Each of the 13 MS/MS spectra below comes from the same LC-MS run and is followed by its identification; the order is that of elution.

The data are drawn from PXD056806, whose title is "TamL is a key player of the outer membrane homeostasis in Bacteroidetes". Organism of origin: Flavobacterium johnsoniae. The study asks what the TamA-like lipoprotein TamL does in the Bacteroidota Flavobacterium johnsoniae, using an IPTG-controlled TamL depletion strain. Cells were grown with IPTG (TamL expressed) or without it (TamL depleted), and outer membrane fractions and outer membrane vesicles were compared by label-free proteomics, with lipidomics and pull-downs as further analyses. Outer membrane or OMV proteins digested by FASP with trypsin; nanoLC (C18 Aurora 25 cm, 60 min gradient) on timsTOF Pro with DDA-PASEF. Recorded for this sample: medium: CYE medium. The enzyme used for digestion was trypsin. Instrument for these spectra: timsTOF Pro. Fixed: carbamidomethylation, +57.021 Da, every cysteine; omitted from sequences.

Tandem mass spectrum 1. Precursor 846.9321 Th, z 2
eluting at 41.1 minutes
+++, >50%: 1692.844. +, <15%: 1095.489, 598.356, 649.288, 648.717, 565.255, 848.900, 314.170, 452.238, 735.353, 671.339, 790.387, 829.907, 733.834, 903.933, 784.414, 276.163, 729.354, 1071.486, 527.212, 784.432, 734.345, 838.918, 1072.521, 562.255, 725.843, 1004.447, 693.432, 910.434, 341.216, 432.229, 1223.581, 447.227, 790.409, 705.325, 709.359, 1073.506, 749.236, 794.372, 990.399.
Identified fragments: 341.216 b3; 562.255 y6; 598.356 b5; 649.288 y7; 729.354 b14-H2O++; 733.834 y14++; 784.414 b7; 790.387 y15++; 1095.489 y11; 1223.581 y12; 1692.844 parent
Proposed peptide: LLNEKGEFLSGDDGAK
Confidence: strong, 90%
Mods: none
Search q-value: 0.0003
Neutral mass: 1691.850 Da

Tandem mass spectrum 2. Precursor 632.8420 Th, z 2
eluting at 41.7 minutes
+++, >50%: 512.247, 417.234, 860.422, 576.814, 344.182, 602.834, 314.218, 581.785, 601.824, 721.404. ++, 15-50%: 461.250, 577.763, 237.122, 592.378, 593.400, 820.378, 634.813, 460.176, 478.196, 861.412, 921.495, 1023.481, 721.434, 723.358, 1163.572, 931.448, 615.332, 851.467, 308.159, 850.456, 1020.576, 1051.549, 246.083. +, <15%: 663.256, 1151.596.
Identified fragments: 314.218 y3-H2O; 344.182 b3; 461.250 y8++; 592.378 y5; 721.434 y6; 820.378 b7; 850.456 y7; 921.495 y8; 1151.596 y10
Proposed peptide: LTEAEEFLKGK
Confidence: very strong, 99%
Mods: none
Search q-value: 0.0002
Neutral mass: 1263.669 Da

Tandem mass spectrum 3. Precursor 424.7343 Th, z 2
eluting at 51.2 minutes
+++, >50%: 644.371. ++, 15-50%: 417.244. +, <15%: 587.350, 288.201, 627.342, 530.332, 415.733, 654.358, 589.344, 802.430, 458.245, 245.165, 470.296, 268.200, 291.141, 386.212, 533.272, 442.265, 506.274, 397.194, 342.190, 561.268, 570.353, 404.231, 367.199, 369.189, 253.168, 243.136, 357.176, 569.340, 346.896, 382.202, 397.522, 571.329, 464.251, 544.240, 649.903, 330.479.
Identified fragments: 288.201 y2; 342.190 y7-H2O++; 357.176 GEGI internal; 415.733 parent-H2O++; 533.272 a6; 561.268 b6; 569.340 y5-H2O; 587.350 y5; 627.342 y6-NH3; 644.371 y6
Proposed peptide: FGGEGIIR
Confidence: strong, 90%
Mods: none
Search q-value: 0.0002
Neutral mass: 847.454 Da

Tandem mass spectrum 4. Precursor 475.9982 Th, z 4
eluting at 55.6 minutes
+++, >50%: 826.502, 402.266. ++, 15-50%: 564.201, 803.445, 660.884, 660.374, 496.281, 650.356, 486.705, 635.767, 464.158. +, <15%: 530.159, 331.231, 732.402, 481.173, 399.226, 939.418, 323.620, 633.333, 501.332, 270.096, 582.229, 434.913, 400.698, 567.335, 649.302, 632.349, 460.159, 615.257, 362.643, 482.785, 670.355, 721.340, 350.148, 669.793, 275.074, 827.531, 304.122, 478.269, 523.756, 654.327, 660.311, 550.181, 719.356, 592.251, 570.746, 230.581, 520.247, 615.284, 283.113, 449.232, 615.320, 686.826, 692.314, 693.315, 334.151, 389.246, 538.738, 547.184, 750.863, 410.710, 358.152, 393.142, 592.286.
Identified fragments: 331.231 y3; 402.266 y4; 464.158 b5-NH3; 481.173 b5; 501.332 y5; 564.201 b6-H2O; 567.335 y11++; 582.229 b6; 635.767 b12-NH3++; 660.374 y12++; 692.314 b13-NH3++; 826.502 y8
Proposed peptide: NGHDGTWVAHPDLVAIAK
Confidence: strong, 90%
Mods: none
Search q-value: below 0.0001
Neutral mass: 1899.964 Da

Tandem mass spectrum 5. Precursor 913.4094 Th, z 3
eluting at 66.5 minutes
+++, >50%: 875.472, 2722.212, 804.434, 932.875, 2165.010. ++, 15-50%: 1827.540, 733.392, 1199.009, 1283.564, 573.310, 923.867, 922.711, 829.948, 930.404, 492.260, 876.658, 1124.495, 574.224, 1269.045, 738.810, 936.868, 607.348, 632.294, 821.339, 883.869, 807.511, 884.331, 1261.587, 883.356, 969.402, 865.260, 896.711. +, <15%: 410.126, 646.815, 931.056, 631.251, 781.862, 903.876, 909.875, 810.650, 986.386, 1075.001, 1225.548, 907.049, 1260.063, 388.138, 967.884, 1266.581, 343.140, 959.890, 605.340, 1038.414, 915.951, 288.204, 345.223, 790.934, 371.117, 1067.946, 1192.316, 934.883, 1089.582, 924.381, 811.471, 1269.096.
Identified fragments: 288.204 y2; 345.223 y3; 371.117 b4-NH3; 492.260 y4; 573.310 y11++; 574.224 b5; 605.340 y5; 631.251 b6; 733.392 y6; 804.434 y7; 811.471 y8-CH4SO; 875.472 y8; 923.867 b17-NH3++; 967.884 b18++; 1260.063 y23-H2O++; 1269.096 y23++; 2165.010 y20
Proposed peptide: SNADWGNFERGDDEGNVAAQLM[Oxidation]GIR
Confidence: strong, 90%
Mods: oxidation on M22
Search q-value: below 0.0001
Neutral mass: 2737.206 Da

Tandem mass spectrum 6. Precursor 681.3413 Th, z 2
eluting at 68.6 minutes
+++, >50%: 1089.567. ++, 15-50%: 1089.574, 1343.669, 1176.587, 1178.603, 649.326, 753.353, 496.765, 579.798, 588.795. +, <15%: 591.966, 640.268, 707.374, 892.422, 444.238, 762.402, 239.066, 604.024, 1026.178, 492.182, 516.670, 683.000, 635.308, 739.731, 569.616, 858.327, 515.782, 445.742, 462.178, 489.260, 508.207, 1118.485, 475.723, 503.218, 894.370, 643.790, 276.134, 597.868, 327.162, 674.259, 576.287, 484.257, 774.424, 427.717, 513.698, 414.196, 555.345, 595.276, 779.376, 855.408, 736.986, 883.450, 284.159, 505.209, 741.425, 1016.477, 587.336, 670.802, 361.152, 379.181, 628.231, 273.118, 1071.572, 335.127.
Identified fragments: 273.118 b3; 284.159 SPV internal; 496.765 y8++; 503.218 EMIE internal; 505.209 MLEM internal; 579.798 y10-H2O++; 588.795 y10++; 649.326 y5; 762.402 y6; 1071.572 y9-H2O; 1089.567 y9; 1176.587 y10
Proposed peptide: NASPVMLEMIEK
Confidence: strong, 90%
Mods: none
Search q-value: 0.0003
Neutral mass: 1360.668 Da

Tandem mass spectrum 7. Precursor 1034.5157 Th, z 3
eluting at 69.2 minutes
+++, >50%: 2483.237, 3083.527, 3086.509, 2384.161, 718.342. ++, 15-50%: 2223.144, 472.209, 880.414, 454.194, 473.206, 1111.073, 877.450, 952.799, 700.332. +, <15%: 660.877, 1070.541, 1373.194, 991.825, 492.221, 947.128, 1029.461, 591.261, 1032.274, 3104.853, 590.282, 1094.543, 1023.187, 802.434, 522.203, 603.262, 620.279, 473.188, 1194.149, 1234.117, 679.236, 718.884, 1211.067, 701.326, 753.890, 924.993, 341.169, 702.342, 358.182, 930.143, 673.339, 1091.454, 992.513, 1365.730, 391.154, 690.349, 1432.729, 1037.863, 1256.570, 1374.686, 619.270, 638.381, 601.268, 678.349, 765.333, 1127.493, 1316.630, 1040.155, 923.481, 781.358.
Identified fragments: 454.194 b4-H2O; 472.209 b4; 601.268 b5-H2O; 619.270 b5; 660.877 y11++; 690.349 a6; 700.332 b6-H2O; 701.326 b6-NH3; 718.342 b6; 753.890 y13++; 802.434 y14++; 923.481 y16++; 1111.073 y19++; 1256.570 b10; 1373.194 y23++; 2384.161 y20; 2483.237 y21
Proposed peptide: EVQDFVYNNFEIPADLKQNNYKGEVK
Confidence: strong, 90%
Mods: none
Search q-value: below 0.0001
Neutral mass: 3100.525 Da

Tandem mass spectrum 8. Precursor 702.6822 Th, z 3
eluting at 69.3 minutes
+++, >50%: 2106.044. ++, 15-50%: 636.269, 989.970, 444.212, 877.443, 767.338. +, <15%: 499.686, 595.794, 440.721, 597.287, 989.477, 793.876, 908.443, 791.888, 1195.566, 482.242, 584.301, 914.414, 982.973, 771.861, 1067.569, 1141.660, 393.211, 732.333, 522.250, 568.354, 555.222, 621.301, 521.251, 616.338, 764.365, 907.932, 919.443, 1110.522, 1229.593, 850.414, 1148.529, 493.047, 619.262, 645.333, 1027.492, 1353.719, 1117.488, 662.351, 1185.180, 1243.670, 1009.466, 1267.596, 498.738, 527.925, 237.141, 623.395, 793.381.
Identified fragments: 393.211 b3; 636.269 y5; 764.365 y6; 767.338 b6; 793.381 y13++; 850.414 b14-NH3++; 877.443 y7; 907.932 y15++; 914.414 b7; 989.477 y16++; 1009.466 b8-H2O; 1027.492 b8; 1110.522 b9-H2O; 1229.593 b10
Proposed peptide: KYTQMDFLTTIKDMQDK
Confidence: very strong, 99%
Mods: none
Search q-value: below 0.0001
Neutral mass: 2105.025 Da

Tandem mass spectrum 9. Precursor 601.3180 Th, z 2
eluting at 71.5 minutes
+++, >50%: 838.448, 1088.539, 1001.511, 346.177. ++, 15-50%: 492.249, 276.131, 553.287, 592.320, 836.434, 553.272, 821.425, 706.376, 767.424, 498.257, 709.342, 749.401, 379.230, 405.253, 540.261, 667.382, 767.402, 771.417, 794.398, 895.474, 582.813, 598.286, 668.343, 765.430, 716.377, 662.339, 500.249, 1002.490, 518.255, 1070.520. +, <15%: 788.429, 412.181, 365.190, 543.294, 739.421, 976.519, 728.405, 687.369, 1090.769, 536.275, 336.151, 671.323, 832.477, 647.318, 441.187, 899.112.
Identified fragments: 346.177 b3-H2O; 492.249 y9-H2O++; 518.255 b5-H2O; 536.275 b5; 553.287 y5; 592.320 parent-H2O++; 706.376 b7; 749.401 y7-H2O; 767.402 y7; 821.425 y8-NH3; 838.448 y8; 1001.511 y9; 1070.520 y10-H2O; 1088.539 y10
Proposed peptide: ISYATLGAFMK
Confidence: very strong, 99%
Mods: none
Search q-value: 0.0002
Neutral mass: 1200.621 Da

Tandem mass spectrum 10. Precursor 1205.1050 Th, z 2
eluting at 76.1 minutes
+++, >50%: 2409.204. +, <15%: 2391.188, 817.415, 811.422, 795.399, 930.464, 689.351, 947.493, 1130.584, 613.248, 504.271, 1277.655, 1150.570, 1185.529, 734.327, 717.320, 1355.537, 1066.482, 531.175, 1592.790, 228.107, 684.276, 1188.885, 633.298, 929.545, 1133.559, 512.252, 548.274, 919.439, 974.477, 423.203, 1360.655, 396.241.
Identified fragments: 504.271 y4; 689.351 y6; 811.422 b7; 817.415 y8; 974.477 b8; 1130.584 y11; 1277.655 y12; 1360.655 y13-H2O; 1592.790 b14; 2409.204 parent
Proposed peptide: INLNENIYGTFAEIGAGQETVR
Confidence: strong, 90%
Mods: none
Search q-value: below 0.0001
Neutral mass: 2408.195 Da

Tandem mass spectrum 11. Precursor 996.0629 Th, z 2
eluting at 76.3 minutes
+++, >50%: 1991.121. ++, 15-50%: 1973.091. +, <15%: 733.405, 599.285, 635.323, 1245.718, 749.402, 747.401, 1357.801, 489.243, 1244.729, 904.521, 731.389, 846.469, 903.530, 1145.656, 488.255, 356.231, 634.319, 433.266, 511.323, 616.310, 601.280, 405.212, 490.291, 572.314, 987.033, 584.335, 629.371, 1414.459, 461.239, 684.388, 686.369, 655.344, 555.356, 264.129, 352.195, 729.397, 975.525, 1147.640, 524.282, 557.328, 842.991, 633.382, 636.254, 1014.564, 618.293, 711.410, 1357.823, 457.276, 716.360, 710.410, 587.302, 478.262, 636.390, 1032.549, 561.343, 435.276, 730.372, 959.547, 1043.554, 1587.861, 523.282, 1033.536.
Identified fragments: 405.212 b3; 488.255 b4-H2O; 489.243 b4-NH3; 490.291 y5; 561.343 y6; 616.310 b5-H2O; 634.319 b5; 729.397 b6-H2O; 730.372 b6-NH3; 747.401 b6; 846.469 b7; 903.530 y10; 959.547 b8; 1014.564 y11-H2O; 1032.549 y11; 1145.656 y12; 1244.729 y13; 1357.801 y14; 1991.121 parent
Proposed peptide: QYLTQIVIEGITAAGGTKK
Confidence: strong, 90%
Mods: none
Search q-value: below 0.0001
Neutral mass: 1990.111 Da

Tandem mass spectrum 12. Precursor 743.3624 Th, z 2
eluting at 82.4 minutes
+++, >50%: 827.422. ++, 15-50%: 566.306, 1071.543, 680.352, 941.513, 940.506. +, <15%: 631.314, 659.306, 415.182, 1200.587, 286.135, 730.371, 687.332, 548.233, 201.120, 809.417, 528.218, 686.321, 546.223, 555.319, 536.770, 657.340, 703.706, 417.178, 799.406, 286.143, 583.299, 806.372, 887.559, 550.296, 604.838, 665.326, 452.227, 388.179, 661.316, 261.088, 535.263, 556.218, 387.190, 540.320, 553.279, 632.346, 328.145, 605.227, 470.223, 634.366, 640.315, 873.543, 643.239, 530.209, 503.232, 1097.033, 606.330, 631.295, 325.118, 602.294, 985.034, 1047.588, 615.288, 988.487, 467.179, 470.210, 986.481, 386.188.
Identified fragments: 261.088 EM internal; 286.143 b3; 387.190 a4; 415.182 b4; 452.227 y3-NH3; 546.223 b5; 566.306 y4; 631.314 a6; 657.340 y10++; 659.306 b6; 680.352 y5; 806.372 b7; 827.422 y6; 940.506 y7; 1071.543 y8; 1200.587 y9
Proposed peptide: GDLEMIFNPFFR
Confidence: very strong, 99%
Mods: none
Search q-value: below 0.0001
Neutral mass: 1484.710 Da

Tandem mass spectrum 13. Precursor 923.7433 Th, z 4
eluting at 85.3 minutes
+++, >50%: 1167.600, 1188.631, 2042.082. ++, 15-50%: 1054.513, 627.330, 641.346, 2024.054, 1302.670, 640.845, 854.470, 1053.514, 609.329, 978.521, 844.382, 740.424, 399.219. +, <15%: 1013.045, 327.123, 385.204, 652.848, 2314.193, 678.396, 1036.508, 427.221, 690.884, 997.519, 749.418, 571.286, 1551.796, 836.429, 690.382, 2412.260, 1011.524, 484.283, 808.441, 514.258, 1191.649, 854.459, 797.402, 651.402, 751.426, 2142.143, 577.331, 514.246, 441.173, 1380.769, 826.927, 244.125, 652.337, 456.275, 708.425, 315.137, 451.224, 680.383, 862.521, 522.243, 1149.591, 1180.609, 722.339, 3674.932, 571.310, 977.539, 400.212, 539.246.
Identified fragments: 400.212 b5; 427.221 PTDL internal; 441.173 NPND internal; 514.258 b6; 571.286 b7; 577.331 y5; 627.330 PTDLSL internal; 651.402 PLILVD internal; 678.396 y6; 749.418 y7; 808.441 y15++; 844.382 b10; 862.521 y8; 977.539 y9; 1013.045 y19-NH3++; 1036.508 b12-H2O; 1054.513 b12; 1149.591 b13-H2O; 1167.600 b13; 1188.631 y11; 1302.670 y12; 1551.796 b17; 2024.054 y19-H2O; 2042.082 y19; 2412.260 y23
Proposed peptide: GAGTINGSDAPLILVDGVPTDLSLINPNDIATMSVLK
Confidence: strong, 90%
Mods: none
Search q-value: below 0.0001
Neutral mass: 3690.944 Da